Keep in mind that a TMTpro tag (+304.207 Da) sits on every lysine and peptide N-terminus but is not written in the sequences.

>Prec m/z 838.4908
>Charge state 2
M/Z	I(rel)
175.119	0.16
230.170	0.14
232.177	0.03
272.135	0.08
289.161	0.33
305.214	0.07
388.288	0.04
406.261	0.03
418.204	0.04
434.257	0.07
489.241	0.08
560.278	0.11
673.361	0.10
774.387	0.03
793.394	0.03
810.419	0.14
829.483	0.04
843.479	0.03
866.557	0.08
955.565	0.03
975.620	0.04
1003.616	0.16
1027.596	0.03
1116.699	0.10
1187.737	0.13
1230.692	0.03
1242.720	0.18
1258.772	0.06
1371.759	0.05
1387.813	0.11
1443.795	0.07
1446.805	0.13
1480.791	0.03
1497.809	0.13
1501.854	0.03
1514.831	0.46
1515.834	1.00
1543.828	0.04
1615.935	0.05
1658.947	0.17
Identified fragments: y1 +R at 175.12; y2 +N at 289.16; y3 +E at 418.20; y4 +A at 489.24; y5 +A at 560.28; y6 +L at 673.36; y7 +H at 810.42; y8 +K at 1242.72; b1 +E at 434.26; b2 +K at 866.56; b3 +H at 1003.62; b4 +L at 1116.70; b5 +A at 1187.74; b6 +A at 1258.77; b7 +E at 1387.81; b8 +N at 1501.85; y2-NH3 at 272.14; y7-NH3 at 793.39; a1 at 406.26; a3 at 975.62; p-H2O++ at 829.48; intact tag at 305.21
Assignment: EKHLAAENR [almost certain, 99%]
Modifications: only the fixed ones; Formula: C60[13C]14H124N18[15N]4O21; Matched intensity: 47%; Cleavages seen: 8 of 8; Source protein: Myosin-9 (Myh9, Q8VDD5); Protein positions: 859-867; Species: Mus musculus; Measured neutral mass: 1674.967 Da; Residues the ladder does not order: none

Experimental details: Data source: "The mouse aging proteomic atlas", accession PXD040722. Taxon: Mus musculus. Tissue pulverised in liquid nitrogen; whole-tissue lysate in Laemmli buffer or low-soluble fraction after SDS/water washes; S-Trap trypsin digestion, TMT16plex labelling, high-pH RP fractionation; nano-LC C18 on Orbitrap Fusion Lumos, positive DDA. Recorded for this sample: strain: C57BL/6J; genotype: wild type; mixed in run: ages 6, 15, 24 and 30 months. Digestion: trypsin. The mass spectrometer was Orbitrap Fusion Lumos.